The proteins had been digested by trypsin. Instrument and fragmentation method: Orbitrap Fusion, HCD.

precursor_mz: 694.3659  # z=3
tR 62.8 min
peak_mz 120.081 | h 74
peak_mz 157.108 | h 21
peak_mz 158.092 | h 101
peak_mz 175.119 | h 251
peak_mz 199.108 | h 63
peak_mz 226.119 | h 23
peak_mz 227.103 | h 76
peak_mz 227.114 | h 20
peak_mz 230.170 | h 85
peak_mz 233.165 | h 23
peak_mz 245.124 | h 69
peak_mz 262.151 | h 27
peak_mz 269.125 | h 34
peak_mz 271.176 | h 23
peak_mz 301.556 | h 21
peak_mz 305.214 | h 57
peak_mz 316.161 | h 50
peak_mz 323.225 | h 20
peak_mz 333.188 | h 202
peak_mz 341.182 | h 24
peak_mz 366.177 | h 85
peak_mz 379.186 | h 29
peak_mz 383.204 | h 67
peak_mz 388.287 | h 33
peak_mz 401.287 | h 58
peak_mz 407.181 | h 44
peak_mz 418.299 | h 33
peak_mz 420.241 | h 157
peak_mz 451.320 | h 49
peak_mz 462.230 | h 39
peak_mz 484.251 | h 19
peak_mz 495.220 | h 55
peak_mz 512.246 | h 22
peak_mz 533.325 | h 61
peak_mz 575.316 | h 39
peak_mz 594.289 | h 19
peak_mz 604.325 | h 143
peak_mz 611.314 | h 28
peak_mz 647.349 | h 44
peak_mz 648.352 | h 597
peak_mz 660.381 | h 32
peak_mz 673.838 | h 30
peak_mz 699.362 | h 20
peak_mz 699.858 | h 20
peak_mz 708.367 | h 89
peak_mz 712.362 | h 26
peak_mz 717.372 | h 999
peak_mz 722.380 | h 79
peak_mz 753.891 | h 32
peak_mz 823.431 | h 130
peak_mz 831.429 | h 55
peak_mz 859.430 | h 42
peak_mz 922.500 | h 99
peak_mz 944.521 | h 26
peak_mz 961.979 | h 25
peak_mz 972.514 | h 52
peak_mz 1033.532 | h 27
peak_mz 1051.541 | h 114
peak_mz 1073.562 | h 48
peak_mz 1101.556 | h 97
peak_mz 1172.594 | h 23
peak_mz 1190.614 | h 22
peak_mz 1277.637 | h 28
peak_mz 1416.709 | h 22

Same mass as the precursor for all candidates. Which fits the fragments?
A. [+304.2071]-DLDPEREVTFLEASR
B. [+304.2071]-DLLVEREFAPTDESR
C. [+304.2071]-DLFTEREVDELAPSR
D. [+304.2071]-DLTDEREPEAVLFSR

A, [+304.2071]-DLDPEREVTFLEASR. Count the b and y ions that match: 16 for A, 5 for B, 5 for C and 5 for D.

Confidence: very strong, 99%
Interpreted peaks:
120.081,Imm-F
157.108,y1-H2O+
158.092,y1-NH3+
175.119,y1+
199.108,internal PE-CO
227.103,internal PE
245.124,y2-NH3+
262.151,y2+
305.214,whole tag
316.161,y3-NH3+
333.188,y3+
383.204,internal PER
420.241,b1+
462.230,y4+
512.246,internal PERE
533.325,b2+
575.316,y5+
604.325,y10++
611.314,internal PEREV
648.352,b3+
708.367,y12-H2O++
712.362,internal PEREVT
717.372,y12++
722.380,y6+
753.891,b10++
823.431,y7+
831.429,y14++
922.500,y8+
1033.532,y9-H2O+
1051.541,y9+
1190.614,y10-NH3+
1416.709,y12-NH3+